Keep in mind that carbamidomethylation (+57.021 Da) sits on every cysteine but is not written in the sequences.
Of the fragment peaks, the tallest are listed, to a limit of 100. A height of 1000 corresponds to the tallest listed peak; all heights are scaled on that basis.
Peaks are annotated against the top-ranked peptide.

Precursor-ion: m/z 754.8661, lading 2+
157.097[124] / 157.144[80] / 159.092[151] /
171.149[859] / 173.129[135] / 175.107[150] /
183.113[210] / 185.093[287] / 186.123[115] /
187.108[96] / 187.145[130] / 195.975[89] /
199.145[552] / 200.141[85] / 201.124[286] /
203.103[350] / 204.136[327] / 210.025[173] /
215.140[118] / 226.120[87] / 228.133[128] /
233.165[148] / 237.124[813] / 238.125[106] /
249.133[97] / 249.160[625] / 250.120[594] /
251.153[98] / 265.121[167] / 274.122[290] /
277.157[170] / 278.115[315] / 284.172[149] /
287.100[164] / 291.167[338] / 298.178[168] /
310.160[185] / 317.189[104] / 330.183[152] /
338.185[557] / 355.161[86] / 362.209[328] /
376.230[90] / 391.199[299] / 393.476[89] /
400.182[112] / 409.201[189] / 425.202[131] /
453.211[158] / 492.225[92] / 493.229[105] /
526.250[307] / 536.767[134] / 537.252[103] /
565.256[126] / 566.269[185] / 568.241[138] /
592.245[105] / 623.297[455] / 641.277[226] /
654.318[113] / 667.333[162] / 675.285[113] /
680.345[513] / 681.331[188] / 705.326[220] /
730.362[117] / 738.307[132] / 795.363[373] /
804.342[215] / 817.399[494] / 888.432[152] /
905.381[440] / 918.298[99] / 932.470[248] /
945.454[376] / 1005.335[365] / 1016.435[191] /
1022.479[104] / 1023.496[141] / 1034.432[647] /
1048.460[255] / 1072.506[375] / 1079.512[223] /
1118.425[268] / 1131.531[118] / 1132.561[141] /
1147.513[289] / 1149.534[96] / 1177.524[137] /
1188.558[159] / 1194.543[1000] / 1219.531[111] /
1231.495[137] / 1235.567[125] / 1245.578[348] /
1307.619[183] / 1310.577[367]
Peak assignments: [(425.202, "y3"), (526.250, "y4"), (641.277, "y5"), (804.342, "y6"), (905.381, "y7"), (1034.432, "y8"), (1147.513, "y9"), (1310.577, "y10"), (705.326, "y11^2"), (199.145, "b2"), (362.209, "b3"), (565.256, "y9-18^2"), (171.149, "a2")]
Top hit: VVYIETYDTYDK
Estimated confidence: very high, 99%
Lower-ranked matches: none found
Share of listed intensity explained: 20%; Bond coverage: 9 of 11; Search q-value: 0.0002; Stretches of unproven order: Y10-K12

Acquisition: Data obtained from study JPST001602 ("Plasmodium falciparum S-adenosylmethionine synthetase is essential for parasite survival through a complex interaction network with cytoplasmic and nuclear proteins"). Sample details: organism: Plasmodium falciparum; strain: NF54; extract: streptavidin pull-down of biotinylated proteins; method: nanoLC-MS/MS Orbitrap Exploris 480 DDA positive mode. The protein sample was treated with trypsin for digestion. The experiment used HCD for fragmentation.